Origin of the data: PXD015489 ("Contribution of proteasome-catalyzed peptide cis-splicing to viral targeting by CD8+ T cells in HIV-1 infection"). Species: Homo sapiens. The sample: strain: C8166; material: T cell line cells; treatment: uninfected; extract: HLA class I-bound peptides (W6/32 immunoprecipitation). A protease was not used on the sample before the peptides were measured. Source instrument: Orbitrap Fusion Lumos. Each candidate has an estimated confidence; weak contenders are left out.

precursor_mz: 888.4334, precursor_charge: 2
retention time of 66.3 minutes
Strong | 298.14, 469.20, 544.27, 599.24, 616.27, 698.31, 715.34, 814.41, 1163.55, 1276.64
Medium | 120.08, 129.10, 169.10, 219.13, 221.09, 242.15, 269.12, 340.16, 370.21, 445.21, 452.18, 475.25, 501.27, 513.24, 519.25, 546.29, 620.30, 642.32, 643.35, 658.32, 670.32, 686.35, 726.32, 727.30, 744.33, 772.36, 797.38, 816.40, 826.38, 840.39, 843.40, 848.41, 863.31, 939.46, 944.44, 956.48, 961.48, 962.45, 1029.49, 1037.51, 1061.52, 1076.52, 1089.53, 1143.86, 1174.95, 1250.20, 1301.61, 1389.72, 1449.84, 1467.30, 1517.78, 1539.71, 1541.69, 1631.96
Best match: GNPAEFVVNTSNAGAGALS
Conf.: 0.99
Close rivals: none in contention
PTMs: none; Formula: C75H118N22O28; Explained intensity: 61%; Bond coverage: 11 of 18; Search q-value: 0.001; From protein: Filamin-A (FLNA, P21333); Residues: 2445-2463; Taxon: Homo sapiens; Precursor neutral mass: 1774.852 Da; Order not fixed by the main ion series: G1-P3, S11-N12, G14-A17, L18-S19
Fragment annotation:
| m/z | ion |
|---|---|
| 715.34 | b7 |
| 616.27 | b6 |
| 814.41 | b8 |
| 698.31 | b7-NH3 |
| 298.14 | internal-PAE |
| 469.20 | b5 |
| 599.24 | b6-NH3 |
| 544.27 | internal-PAEFV |
| 452.18 | b5-NH3 |
| 219.13 | y2 |
| 340.16 | b4 |
| 797.38 | b8-NH3 |
| 962.45 | y11 |
| 1301.61 | b13 |
| 643.35 | internal-PAEFVV |
| 1539.71 | b17-H2O |
| 445.21 | internal-PAEF |
| 848.41 | y10 |
| 475.25 | y6 |
| 546.29 | y7 |
| 1061.52 | y12 |
| 269.12 | b3 |
| 944.44 | y11-H2O |
| 169.10 | internal-PA |
| 242.15 | internal-GAL |
| 120.08 | Imm-F |
| 642.32 | y8-H2O |
| 1029.49 | b10 |